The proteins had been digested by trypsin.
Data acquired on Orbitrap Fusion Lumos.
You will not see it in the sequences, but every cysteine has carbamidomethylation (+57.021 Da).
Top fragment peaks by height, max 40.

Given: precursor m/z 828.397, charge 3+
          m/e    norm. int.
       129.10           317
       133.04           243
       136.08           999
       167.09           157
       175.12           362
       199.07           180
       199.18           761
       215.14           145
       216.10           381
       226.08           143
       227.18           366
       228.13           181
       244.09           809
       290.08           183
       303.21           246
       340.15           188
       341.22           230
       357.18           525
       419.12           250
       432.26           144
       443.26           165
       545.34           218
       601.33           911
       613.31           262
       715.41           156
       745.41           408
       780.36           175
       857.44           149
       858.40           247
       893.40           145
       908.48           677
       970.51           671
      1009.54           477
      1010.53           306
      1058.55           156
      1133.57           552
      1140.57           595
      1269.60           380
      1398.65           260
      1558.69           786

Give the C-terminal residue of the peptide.
Arginine (R).

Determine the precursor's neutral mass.
2482.169 Da, obtained as 3 × (m/z − 1.00728).

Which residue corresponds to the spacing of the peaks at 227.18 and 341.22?
Measured gap 114.04 versus residue mass 114.04: a match to asparagine (N).

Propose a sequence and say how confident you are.
- ILNEIDAGVCEEMTYAEIEKR [99%]

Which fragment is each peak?
133.04 = immonium C(cam); 136.08 = immonium Y; 175.12 = y1; 199.18 = a2; 216.10 = NE-CO internal; 226.08 = NE-H2O internal; 227.18 = b2; 228.13 = LN internal; 244.09 = NE internal; 290.08 = CE internal; 303.21 = y2; 341.22 = b3; 357.18 = LNE internal; 419.12 = CEE internal; 432.26 = y3; 545.34 = y4; 745.41 = y6; 893.40 = y15(2+); 908.48 = y7; 1009.54 = y8; 1140.57 = y9; 1269.60 = y10; 1398.65 = y11; 1558.69 = y12

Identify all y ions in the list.
y1, y2, y3, y4, y6, y7, y8, y9, y10, y11, y12 and y15.

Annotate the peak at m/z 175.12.
mz=175.12; ion=y1; description=the last residue (R), charge 1+

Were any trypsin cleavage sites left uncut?
Yes: after K20 (1 in all).